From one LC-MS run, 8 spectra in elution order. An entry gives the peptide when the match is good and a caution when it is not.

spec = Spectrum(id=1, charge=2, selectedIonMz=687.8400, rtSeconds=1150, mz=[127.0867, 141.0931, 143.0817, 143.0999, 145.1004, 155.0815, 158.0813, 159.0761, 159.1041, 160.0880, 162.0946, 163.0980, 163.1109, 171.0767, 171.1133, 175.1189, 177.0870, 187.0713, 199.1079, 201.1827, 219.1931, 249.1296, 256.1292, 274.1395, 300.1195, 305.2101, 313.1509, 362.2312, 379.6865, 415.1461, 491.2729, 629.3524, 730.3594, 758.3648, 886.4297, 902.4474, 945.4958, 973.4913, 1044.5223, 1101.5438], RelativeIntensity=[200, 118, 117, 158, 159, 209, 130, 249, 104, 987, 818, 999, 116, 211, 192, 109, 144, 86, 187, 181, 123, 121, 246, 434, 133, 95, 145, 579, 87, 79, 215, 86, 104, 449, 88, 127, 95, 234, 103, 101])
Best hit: [iTRAQ8plex]-GESGPSGPAGPTG (confidence 99%)
Bonds covered: 6 of 12
Termini: one end was not made by the enzyme
Peak assignments: y2-H2O = 159.0761, y2 = 177.0870, y3-H2O = 256.1292, y3 = 274.1395, intact tag = 305.2101, y4-H2O = 313.1509, b1 = 362.2312, b2 = 491.2729, a8 = 945.4958, b8 = 973.4913, b9 = 1044.5223, b10 = 1101.5438

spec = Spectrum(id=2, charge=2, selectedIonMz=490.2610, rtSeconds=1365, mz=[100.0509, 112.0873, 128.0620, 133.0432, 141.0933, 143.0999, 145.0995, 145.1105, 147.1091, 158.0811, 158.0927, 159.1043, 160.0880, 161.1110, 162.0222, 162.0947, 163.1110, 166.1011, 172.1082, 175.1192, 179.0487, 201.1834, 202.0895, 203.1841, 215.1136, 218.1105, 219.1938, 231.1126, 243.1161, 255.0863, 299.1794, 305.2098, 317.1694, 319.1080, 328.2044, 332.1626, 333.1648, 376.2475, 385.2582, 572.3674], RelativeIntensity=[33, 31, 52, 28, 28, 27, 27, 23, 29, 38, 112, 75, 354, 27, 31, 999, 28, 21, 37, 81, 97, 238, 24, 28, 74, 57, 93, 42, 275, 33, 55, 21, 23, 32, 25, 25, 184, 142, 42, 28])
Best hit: not identified

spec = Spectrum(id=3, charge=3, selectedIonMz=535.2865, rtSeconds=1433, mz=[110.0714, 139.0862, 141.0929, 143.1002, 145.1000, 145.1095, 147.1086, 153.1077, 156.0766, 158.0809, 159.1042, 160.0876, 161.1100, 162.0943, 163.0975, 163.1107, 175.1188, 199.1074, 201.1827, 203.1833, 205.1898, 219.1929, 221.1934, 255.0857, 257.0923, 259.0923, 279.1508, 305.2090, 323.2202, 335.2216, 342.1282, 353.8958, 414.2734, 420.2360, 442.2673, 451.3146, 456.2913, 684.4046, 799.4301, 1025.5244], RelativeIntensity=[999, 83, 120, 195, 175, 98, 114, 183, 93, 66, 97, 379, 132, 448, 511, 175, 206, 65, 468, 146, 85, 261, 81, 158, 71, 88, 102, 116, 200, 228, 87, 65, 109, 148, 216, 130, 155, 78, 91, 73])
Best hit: [iTRAQ8plex]-HHPEDVEPALR (confidence 85%)
Bonds covered: 6 of 10
Peak assignments: imm. H = 110.0714, y1 = 175.1188, int(PED) = 342.1282, a1 = 414.2734, b1 = 442.2673, y4 = 456.2913, y6 = 684.4046, y7 = 799.4301, y9 = 1025.5244

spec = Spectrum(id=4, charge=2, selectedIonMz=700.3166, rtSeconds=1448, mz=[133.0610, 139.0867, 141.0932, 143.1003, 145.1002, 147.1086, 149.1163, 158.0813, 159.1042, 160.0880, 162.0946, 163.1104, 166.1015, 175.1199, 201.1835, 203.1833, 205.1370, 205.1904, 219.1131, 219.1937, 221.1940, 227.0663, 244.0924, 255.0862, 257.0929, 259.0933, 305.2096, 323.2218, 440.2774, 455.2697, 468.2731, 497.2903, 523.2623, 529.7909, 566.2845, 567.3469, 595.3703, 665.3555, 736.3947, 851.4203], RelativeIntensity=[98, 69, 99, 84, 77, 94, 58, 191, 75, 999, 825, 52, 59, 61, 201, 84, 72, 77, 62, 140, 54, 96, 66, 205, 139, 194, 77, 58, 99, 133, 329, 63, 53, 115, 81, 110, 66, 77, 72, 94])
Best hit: [iTRAQ8plex]-TC[Carbamidomethyl]VADESAEN (confidence 75%)
Peak assignments: y1 = 133.0610, y2-H2O = 244.0924, intact tag = 305.2096, b2 = 566.2845, b3 = 665.3555, b4 = 736.3947, b5 = 851.4203

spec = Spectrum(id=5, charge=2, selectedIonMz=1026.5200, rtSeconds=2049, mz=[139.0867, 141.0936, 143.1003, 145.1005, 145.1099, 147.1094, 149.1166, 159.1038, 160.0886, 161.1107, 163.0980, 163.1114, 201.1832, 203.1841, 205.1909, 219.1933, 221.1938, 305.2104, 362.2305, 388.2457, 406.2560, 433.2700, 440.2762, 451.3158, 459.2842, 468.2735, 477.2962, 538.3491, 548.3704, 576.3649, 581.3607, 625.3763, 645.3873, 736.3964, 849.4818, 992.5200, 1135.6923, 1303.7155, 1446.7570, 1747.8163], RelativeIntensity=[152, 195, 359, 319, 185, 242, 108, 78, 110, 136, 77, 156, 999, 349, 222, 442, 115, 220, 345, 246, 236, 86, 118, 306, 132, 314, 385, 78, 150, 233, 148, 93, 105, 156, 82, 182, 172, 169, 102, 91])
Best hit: [iTRAQ8plex]-TAVC[Carbamidomethyl]IENSC[Carbamidomethyl]MEK[iTRAQ8plex] at M+2 (confidence 98%)
Bonds covered: 6 of 11
Peak assignments: intact tag = 305.2104, b1 = 406.2560, y1 = 451.3158, b2-H2O = 459.2842, b2 = 477.2962, a3 = 548.3704, b3 = 576.3649, b4 = 736.3964, b5 = 849.4818

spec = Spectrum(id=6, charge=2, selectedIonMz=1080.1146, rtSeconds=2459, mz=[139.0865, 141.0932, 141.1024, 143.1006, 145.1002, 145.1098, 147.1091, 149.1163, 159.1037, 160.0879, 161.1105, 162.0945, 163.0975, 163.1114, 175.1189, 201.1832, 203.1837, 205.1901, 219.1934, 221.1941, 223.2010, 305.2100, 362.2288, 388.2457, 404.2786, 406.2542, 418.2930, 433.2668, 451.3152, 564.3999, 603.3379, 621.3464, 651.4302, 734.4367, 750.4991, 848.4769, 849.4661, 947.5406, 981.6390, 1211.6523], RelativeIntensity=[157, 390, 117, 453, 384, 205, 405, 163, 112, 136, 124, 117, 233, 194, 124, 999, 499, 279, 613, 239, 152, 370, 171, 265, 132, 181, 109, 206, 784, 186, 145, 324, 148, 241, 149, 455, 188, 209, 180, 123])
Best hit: [iTRAQ8plex]-TSQLNVGTSTDVSLK[iTRAQ8plex] at M+1 (confidence 99%)
Bonds covered: 9 of 14
Peak assignments: intact tag = 305.2100, b1 = 406.2542, y1 = 451.3152, y2 = 564.3999, b3-H2O = 603.3379, b3 = 621.3464, y3 = 651.4302, b4 = 734.4367, y4 = 750.4991, b5 = 848.4769, b6 = 947.5406

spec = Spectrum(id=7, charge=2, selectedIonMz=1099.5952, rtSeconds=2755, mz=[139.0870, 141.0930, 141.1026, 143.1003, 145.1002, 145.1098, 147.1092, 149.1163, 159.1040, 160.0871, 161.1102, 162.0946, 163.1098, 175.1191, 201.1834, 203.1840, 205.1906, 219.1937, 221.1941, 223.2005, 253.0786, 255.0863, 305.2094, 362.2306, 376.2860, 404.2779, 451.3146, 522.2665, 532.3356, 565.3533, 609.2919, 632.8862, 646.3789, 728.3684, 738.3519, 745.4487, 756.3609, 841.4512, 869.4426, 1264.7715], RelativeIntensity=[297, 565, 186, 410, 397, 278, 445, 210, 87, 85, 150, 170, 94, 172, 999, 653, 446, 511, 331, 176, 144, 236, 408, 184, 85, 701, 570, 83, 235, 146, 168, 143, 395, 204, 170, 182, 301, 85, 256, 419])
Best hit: [iTRAQ8plex]-VQNVC[Carbamidomethyl]AQGEDILNK[iTRAQ8plex] at M+2 (confidence 70%)
Peak assignments: intact tag = 305.2094, a1 = 376.2860, b1 = 404.2779, y1 = 451.3146, b2 = 532.3356, y2 = 565.3533, b3 = 646.3789, b4 = 745.4487

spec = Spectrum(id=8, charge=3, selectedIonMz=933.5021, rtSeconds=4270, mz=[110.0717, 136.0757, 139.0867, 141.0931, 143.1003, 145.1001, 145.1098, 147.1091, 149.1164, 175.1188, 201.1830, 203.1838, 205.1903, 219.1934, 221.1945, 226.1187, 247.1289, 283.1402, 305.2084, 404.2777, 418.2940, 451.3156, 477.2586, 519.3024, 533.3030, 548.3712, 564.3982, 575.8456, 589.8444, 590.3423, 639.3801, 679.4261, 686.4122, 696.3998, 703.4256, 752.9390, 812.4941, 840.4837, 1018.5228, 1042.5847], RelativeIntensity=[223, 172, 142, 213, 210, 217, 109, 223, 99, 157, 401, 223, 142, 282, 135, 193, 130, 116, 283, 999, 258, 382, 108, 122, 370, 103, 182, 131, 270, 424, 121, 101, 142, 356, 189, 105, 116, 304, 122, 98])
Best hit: [iTRAQ8plex]-VPANLENVGFEVQTAEDDLK[iTRAQ8plex] at M+2 (confidence 85%)
Bonds covered: 6 of 19
Peak assignments: int(PAN) = 283.1402, intact tag = 305.2084, b1 = 404.2777, y1 = 451.3156, y2 = 564.3982, y3 = 679.4261, b4 = 686.4122, b7 = 1042.5847

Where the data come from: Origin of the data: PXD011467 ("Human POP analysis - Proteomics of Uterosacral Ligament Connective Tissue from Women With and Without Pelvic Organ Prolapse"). Sample origin: Homo sapiens. The sample: material: uterosacral ligament connective tissue. Enzyme used for proteolysis: trypsin. Instrument of acquisition: Q Exactive.